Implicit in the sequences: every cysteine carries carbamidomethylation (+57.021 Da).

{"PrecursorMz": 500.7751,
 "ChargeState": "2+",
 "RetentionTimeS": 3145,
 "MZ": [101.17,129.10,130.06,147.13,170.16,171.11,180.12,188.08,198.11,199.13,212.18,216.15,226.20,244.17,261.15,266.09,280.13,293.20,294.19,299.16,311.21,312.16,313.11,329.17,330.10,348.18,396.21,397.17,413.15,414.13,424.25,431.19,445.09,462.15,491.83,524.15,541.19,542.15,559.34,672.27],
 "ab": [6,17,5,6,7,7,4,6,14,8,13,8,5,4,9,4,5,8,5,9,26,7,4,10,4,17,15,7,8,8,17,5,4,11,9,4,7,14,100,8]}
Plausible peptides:
1. QSLIPNSNK (99%)
Modifications: none; Theoretical neutral mass: 999.5349 Da; Precursor mass error: +0.7 ppm; Intensity explained: 68%; Stretches of unproven order: Q1-S2
Fragment ions: 147.13 = y1 +K; 261.15 = y2 +N; 348.18 = y3 +S; 462.15 = y4 +N; 559.34 = y5 +P; 280.13 = y5^2+; 672.27 = y6 +I; 216.15 = b2 +QS; 329.17 = b3 +L; 129.10 = y1-18; 244.17 = y2-17; 541.19 = y5-18; 542.15 = y5-17; 198.11 = b2-18; 311.21 = b3-18; 424.25 = b4-18; 101.17 = a1; 188.08 = a2; 491.83 = p-18^2+

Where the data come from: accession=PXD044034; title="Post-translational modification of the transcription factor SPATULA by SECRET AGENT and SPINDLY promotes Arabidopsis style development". Source species: Arabidopsis thaliana. GFP-Trap immunoprecipitation of SPT–sYFP from inflorescence buds, SDS-PAGE, in-gel trypsin digestion; nanoLC-MS/MS on C18 (HSS T3) with Orbitrap Eclipse/Fusion, positive mode, DDA with HCD MS2 in ion trap. Sample conditions: material: inflorescence. Cleavage enzyme: trypsin. Fragmented using HCD. Expect fragment mass errors of up to 0.5 m/z.